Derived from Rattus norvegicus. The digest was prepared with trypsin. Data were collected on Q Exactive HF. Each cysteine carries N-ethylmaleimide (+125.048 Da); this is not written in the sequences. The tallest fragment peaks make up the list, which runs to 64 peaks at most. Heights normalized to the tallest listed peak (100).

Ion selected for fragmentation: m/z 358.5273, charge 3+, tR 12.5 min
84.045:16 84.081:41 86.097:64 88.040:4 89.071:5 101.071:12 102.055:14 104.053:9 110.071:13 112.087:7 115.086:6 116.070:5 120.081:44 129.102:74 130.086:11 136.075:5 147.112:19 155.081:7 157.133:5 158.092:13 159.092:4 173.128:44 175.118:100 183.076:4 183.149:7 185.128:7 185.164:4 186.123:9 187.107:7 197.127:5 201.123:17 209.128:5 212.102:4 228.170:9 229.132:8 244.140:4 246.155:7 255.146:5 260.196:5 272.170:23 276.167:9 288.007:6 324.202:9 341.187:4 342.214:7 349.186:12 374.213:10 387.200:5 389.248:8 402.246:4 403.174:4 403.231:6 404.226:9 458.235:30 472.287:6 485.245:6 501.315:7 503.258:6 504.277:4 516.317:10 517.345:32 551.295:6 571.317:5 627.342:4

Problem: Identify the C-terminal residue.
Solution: The residue is arginine (R).

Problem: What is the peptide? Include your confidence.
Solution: SRVDIEQAR (99%)

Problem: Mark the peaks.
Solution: 84.045 is immonium E-H2O, 86.097 is immonium L/I, 88.040 is immonium D, 101.071 is immonium Q, 102.055 is immonium E, 112.087 is immonium R-NH3, 158.092 is y1-NH3, 175.118 is y1, 229.132 is y2-NH3, 244.140 is b2, 246.155 is y2, 374.213 is y3, 458.235 is b4, 485.245 is y4-H2O, 503.258 is y4, 571.317 is b5